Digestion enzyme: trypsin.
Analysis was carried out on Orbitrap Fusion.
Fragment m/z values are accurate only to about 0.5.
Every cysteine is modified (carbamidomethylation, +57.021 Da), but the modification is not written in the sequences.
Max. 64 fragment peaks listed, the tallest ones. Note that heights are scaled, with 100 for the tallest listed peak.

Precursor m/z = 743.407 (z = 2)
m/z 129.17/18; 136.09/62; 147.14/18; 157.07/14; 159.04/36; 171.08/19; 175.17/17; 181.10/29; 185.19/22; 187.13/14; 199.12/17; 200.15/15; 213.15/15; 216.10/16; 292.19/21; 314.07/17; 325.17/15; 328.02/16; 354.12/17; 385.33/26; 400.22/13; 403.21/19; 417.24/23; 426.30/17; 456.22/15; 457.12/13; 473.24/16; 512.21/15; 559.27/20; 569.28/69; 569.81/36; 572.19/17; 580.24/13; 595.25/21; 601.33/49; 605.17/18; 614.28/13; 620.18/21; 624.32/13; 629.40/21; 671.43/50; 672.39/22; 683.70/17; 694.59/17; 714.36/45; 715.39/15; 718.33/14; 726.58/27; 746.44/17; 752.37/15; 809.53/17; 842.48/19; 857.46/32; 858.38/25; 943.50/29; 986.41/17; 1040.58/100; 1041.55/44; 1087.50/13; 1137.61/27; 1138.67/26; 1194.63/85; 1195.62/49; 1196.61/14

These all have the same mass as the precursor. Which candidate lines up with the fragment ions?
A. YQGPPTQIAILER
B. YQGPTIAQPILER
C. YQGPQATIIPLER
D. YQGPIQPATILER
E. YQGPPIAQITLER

A, YQGPPTQIAILER.

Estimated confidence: 0.99
Assignments: y1-H2O (157.07); y1 (175.17); b2 (292.19); y3-NH3 (400.22); y3 (417.24); y10++ (569.28); y5 (601.33); y6 (714.36); y6 isotope (715.39); y7 (842.48); y8 (943.50); y9 (1040.58); y9 isotope (1041.55); y10 (1137.61); y11 (1194.63); y11 isotope (1195.62)